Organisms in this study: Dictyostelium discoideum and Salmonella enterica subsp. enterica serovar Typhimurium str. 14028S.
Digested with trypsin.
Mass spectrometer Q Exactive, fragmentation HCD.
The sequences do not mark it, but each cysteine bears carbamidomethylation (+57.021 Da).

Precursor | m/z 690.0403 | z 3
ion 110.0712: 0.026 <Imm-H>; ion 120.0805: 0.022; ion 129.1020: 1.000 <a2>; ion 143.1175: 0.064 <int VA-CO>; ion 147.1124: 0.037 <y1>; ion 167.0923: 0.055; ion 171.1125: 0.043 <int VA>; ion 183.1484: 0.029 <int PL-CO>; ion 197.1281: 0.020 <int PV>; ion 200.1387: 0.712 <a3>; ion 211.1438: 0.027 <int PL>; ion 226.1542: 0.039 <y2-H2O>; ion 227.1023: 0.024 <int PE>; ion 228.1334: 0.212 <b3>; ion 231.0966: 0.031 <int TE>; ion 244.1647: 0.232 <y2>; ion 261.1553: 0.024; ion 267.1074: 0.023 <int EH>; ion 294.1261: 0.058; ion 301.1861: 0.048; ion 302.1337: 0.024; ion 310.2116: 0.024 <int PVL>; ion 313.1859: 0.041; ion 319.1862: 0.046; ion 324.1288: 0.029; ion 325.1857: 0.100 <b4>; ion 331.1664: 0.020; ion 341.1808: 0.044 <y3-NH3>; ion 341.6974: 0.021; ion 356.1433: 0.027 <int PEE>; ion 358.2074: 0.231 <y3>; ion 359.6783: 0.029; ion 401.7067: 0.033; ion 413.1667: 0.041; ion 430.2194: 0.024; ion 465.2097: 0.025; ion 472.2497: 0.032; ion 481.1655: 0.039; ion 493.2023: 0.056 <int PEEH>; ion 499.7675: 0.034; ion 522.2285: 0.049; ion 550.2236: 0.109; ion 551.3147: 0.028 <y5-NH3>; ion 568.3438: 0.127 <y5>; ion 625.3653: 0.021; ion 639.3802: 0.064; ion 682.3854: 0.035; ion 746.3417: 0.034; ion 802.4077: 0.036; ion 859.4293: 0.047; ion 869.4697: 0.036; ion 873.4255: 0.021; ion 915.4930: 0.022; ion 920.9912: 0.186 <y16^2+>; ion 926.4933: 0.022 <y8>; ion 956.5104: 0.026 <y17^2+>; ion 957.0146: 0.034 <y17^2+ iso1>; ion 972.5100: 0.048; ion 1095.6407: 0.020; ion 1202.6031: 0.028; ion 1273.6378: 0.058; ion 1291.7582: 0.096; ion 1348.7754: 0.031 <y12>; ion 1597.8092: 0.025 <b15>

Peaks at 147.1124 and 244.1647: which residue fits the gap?
The interval measures 97.0523 and matches proline (P), residue mass 97.0528.

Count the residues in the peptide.
Number of residues: 19.

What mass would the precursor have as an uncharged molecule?
2067.099 Da, i.e. (m/z − 1.00728) × 3.

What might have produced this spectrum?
{"GVAPEEHPVLLTEQPLNPK": "99%"}

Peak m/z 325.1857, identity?
The signal at m/z 325.1857 corresponds to b4, namely the first 4 residues (GVAP), charge 1+.

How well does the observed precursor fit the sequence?
Taking 690.0406 as the calculated m/z, the error equals -0.5 ppm.

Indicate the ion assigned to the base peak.
The ion observed at m/z 129.1020 is a2. It represents the first 2 residues (GV), charge 1+, minus CO.

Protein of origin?
Actin-18 (act18, P07828, Dictyostelium discoideum), residues 96 to 114.